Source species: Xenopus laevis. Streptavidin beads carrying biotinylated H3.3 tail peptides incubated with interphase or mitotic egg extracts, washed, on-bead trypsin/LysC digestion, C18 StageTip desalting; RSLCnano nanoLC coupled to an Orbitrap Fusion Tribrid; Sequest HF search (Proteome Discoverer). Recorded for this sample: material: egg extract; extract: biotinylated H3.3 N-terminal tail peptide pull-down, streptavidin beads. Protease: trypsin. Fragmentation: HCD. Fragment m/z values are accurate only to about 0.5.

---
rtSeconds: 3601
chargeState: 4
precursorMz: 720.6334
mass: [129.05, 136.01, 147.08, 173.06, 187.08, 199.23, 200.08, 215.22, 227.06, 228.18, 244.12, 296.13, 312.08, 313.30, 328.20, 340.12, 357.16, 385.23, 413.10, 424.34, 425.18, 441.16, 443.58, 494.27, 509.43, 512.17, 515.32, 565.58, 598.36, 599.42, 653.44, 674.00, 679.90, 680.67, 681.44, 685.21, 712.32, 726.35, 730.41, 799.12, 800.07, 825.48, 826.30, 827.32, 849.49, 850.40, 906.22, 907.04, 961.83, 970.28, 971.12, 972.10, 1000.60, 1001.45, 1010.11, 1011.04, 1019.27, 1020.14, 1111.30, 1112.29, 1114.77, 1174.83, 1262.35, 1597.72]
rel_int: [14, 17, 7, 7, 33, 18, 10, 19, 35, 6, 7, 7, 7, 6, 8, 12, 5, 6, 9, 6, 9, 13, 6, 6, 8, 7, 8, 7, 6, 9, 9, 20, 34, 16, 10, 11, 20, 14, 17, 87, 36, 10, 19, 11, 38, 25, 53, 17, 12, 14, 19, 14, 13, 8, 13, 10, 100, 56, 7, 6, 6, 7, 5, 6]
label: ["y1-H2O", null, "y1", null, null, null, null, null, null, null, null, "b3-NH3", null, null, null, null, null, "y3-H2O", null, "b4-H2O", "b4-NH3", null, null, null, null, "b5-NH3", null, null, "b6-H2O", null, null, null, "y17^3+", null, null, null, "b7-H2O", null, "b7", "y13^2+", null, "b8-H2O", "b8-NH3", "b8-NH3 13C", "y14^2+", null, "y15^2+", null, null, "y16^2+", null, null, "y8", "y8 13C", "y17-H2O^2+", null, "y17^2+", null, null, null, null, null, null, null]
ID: QALESSNLPEITPEEQLAEKLRQQK (firm, 99%)
Elemental formula: C123H207N35O44
Precursor mass error: +0.3 ppm
Matched intensity: 47%
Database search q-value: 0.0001
Source protein: Eukaryotic translation initiation factor 3 subunit J (eif3j, Q6INR1)